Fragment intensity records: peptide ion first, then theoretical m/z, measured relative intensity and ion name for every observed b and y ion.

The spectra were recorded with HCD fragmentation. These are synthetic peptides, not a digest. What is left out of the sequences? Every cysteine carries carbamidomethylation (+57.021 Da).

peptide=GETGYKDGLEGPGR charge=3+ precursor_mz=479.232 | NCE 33
165.100	20	y3++
175.119	12	y1+
187.071	44	b2+
193.611	7	y4++
232.140	13	y2+
288.119	5	b3+
314.674	1	y6++
329.193	27	y3+
345.140	1	b4+
386.215	100	y4+
400.698	2	y8++
461.219	1	b9++
464.746	29	y9++
508.204	2	b5+
515.257	58	y5+
546.278	12	y10++
574.788	22	y11++
625.312	43	y12++
628.341	5	y6+
631.288	1	b13++
636.299	1	b6+
685.363	26	y7+
751.326	1	b7+
800.390	41	y8+
808.347	6	b8+
921.431	3	b9+
928.485	10	y9+
1091.548	1	y10+
1148.569	1	y11+

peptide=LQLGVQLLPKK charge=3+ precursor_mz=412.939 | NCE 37
147.113	15	y1+
186.634	1	y3++
242.150	36	b2+
243.176	1	y4++
275.208	20	y2+
355.234	13	b3+
363.747	1	y6++
372.261	100	y3+
412.255	7	b4+
441.792	1	y8++
485.345	17	y4+
498.334	1	y9++
511.324	9	b5+
562.364	1	y10++
598.429	10	y5+
639.382	2	b6+
726.487	5	y6+
825.556	1	y7+
865.551	2	b8+
882.577	6	y8+
995.661	1	y9+

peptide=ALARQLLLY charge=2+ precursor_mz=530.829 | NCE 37
182.081	49	y1+
185.128	6	b2+
256.166	1	b3+
270.666	4	b5++
295.165	26	y2+
327.208	4	b6++
383.750	1	b7++
412.267	13	b4+
495.311	1	y8++
521.333	1	y4+
540.325	23	b5+
653.409	71	b6+
766.493	100	b7+
805.493	2	y6+
876.530	10	y7+
879.577	19	b8+
989.614	1	y8+

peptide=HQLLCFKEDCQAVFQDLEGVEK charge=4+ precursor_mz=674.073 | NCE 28
147.113	4	y1+
266.125	5	b2+
326.665	1	b5++
379.209	4	b3+
432.245	7	y4+
444.534	2	b10+++
459.232	1	y8++
487.220	3	b11+++
492.293	10	b4+
510.899	6	b12+++
532.767	9	y9++
561.288	8	y5+
582.301	2	y10++
586.282	4	b9++
652.324	8	b5+
666.297	7	b10++
674.372	100	y6+
730.326	15	b11++
765.845	29	b12++
789.399	23	y7+
799.392	10	b6+
815.379	17	b13++
888.913	4	b14++
917.457	17	y8+
927.487	2	b7+
1010.456	3	b16++
1056.530	1	b8+
1064.526	33	y9+
1163.594	6	y10+
1234.631	2	y11+